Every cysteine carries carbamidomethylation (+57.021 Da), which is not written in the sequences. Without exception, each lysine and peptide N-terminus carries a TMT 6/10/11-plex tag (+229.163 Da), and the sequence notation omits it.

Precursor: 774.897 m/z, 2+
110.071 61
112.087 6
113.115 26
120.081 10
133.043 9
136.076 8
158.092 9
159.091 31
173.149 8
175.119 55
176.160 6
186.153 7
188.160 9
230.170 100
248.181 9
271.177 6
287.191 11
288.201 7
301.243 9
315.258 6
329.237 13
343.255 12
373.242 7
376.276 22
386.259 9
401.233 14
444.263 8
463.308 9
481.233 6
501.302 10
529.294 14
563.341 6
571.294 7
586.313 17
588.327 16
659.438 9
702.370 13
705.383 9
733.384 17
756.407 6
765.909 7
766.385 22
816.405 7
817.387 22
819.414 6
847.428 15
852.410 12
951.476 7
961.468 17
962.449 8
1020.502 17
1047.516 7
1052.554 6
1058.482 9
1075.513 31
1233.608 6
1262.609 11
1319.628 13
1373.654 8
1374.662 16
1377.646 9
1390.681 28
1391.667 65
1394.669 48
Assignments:
112.087	immonium R-NH3
120.081	immonium F
158.092	y1-NH3
159.091	immonium W
175.119	y1
230.170	whole tag
271.177	y2-NH3
287.191	b1
288.201	y2
373.242	a2
401.233	b2
501.302	a3
529.294	b3
571.294	y4-NH3
586.313	b4
588.327	y4
702.370	y5
705.383	a5
733.384	b5
766.385	parent-NH3++
816.405	y6
847.428	b6
961.468	b7
1020.502	y8
1047.516	a8
1058.482	b8-NH3
1075.513	b8
1262.609	y10
1374.662	b10
Proposed peptide: GNQGFNNNWLR
Confidence: firm, 99%
Alternative assignments: none
Modifications: only the fixed ones
Chemical formula: C65[13C]4H102N21[15N]O19
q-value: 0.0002
Source protein: Cartilage acidic protein 1 (CRTAC1, Q9NQ79)
Protein's organism: Homo sapiens
Residues whose order the peaks leave open: none

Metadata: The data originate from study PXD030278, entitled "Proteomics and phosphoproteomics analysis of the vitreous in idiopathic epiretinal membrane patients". Sample: Homo sapiens. Recorded for this sample: material: vitreous humor. Peptides were produced with trypsin as the protease. Spectra were acquired by HCD fragmentation; the instrument was Orbitrap Exploris 480.